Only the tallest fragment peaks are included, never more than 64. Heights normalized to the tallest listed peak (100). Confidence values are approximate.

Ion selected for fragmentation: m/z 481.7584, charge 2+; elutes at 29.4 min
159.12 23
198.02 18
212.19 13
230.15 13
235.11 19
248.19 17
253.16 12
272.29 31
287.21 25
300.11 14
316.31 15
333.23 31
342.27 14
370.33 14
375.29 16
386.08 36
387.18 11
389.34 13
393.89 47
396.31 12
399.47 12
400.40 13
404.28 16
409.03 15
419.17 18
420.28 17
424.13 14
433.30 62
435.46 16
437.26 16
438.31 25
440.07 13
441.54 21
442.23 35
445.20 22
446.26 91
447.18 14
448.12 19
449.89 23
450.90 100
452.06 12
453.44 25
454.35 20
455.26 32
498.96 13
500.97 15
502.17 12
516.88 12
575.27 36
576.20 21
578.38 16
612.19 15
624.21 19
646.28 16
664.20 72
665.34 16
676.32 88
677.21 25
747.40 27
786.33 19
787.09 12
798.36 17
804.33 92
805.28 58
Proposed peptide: GTGATELSVK [0.99]
Molecular formula: C40H71N11O16
Calculated monoisotopic mass: 961.5080 Da
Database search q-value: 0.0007
Protein match: LPS-assembly lipoprotein LptE (lptE, Q88DN0)
Observed mass: 961.502 Da
Assigned peaks:
333.23 → y(3)
446.26 → y(4)
575.27 → y(5)
676.32 → y(6)
747.40 → y(7)
804.33 → y(8)
453.44 → y(9)(2+)
159.12 → b(2)
287.21 → b(4)
198.02 → b(3)-18
798.36 → b(9)-18
447.18 → y(4) isotope
677.21 → y(6) isotope
805.28 → y(8) isotope

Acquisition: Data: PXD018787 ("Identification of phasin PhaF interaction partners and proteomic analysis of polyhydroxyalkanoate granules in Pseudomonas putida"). Sample: Pseudomonas putida KT2440. Conditions of this sample: strain: KT2440; material: PHA granules; medium: M63 nitrogen-limited minimal medium with 15 mM sodium octanoate; time: 24 hours; extract: glycerol gradient granule isolation. enzyme=trypsin. Acquisition details: instrument LTQ Orbitrap Velos, fragmentation CID. Expect fragment mass errors of up to 0.5 m/z.